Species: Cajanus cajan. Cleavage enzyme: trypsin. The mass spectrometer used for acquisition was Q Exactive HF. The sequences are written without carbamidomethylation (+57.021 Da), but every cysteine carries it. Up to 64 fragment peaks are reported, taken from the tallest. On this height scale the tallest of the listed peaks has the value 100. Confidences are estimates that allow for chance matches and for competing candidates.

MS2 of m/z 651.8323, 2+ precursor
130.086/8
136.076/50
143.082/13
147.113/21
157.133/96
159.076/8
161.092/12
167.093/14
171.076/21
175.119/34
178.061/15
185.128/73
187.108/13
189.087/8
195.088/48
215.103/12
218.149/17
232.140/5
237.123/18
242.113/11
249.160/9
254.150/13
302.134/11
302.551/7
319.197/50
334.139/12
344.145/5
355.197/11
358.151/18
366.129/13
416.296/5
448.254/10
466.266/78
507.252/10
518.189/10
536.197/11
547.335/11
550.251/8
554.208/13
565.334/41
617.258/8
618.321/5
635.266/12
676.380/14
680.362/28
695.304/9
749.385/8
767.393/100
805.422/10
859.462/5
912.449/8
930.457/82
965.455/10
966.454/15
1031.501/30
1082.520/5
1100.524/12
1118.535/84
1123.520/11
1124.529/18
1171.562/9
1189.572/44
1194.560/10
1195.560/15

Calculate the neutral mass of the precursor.
Applying (m/z − 1.00728) × 2 yields 1301.650 Da.

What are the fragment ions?
y1 +K: 147.11
y2 +A: 218.15
y3 +T: 319.20
y4 +F: 466.27
y5 +V: 565.33
y6 +D: 680.36
y7 +S: 767.39
y8 +Y: 930.46
y9 +T: 1031.50
y10 +S: 1118.54
y11 +A: 1189.57
b2 +IA: 185.13
y1-NH3: 130.09
y4-H2O: 448.25
y7-H2O: 749.39
y8-H2O: 912.45
y9-H2O++: 507.25
y10-H2O: 1100.52
y11-H2O: 1171.56
b3-H2O: 254.15
b4-H2O: 355.20
b9-H2O: 966.45
a2: 157.13
int. AS: 159.08
int. ST-CO: 161.09
int. ST-H2O: 171.08
int. DV-CO: 187.11
int. ST: 189.09
int. DV: 215.10
int. SDV: 302.13
int. YSD: 366.13
Y immonium: 136.08

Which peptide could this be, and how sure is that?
{"IASTYSDVFTAK": "99%"}
Further peaks fit a co-eluting peptide: GHYLNATAGTCEEMIKR, 3+, precursor 650.98. Ions: y1 175.12, b2 195.09, b3 358.15, y3 416.30, y4 547.34, y5 676.38, y6 805.42, y7 965.46, y9 1123.52, y10 1194.56